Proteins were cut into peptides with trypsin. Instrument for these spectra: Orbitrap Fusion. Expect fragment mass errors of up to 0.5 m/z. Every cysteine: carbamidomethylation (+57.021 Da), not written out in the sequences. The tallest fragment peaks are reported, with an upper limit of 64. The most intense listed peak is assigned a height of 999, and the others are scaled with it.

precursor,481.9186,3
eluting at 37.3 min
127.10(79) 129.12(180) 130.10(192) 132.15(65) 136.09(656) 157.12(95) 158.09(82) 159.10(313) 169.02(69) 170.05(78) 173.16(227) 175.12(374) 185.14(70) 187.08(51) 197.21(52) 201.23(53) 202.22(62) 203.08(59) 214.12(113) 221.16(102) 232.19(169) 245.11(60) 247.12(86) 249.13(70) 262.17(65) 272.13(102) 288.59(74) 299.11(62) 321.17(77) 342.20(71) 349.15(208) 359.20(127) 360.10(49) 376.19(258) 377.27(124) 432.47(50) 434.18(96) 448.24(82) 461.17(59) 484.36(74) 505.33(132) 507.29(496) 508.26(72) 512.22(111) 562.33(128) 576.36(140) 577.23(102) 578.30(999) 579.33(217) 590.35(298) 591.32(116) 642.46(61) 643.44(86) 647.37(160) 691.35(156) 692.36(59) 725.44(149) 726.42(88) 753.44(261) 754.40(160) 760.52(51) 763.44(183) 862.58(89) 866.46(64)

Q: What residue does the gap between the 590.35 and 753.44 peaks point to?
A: With a residue mass of 163.06, tyrosine (Y) matches the gap of 163.09.

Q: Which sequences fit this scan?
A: KIYGGAYIAMNSR
Reliability: 0.99

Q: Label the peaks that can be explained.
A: 175.12: y1 | 262.17: y2 | 376.19: y3 | 507.29: y4 | 578.30: y5 | 691.35: y6 | 590.35: b6 | 753.44: b7 | 866.46: b8 | 157.12: y1-H2O | 359.20: y3-NH3 | 214.12: a2 | 136.09: Imm-Y | 508.26: y4 isotope | 579.33: y5 isotope | 591.32: b6 isotope | 692.36: y6 isotope | 754.40: b7 isotope